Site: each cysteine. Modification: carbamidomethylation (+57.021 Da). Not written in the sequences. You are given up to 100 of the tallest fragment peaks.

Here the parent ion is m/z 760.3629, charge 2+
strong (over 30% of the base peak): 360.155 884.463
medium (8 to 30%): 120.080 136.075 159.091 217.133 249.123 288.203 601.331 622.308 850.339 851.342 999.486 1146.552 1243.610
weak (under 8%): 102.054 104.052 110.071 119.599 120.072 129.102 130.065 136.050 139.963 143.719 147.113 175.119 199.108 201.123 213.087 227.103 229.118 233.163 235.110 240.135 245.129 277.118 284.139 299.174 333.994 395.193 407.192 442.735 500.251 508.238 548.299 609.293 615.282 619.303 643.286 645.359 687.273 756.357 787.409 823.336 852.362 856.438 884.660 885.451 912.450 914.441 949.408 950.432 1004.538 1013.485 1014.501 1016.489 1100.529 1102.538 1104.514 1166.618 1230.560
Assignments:
- 175.119: y1+
- 288.203: y2+
- 601.331: y5+
- 787.409: y6+
- 884.463: y7+
- 442.735: y7++
- 999.486: y8+
- 500.251: y8++
- 1146.552: y9+
- 1243.610: y10+
- 622.308: y10++
- 277.118: b2+
- 249.123: a2+
- 199.108: int PT
- 201.123: int DL-CO
- 213.087: int DP
- 217.133: int PF-CO
- 227.103: int EP
- 229.118: int DL
- 245.129: int PF
- 284.139: int PW
- 360.155: int PFD
- 643.286: int PFDPW
- 102.054: immonium E
- 120.080: immonium F
- 159.091: immonium W
Peptide matches:
1. FEPFDPWPTDLR | 99%
Mods: none
Chemical formula: C73H98N16O20
Theoretical neutral mass: 1518.7143 Da
Explained intensity: 64%
Cleavages seen: 8 of 11
Order not fixed by the main ion series: F1-E2, P8-D10

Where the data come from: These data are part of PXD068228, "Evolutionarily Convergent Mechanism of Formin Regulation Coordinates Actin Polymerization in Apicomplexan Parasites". The material is from Toxoplasma gondii ME49. Experimental condition: strain: ME49; extract: in-gel tryptic digest. Enzyme: trypsin. Acquisition instrument: Orbitrap Eclipse.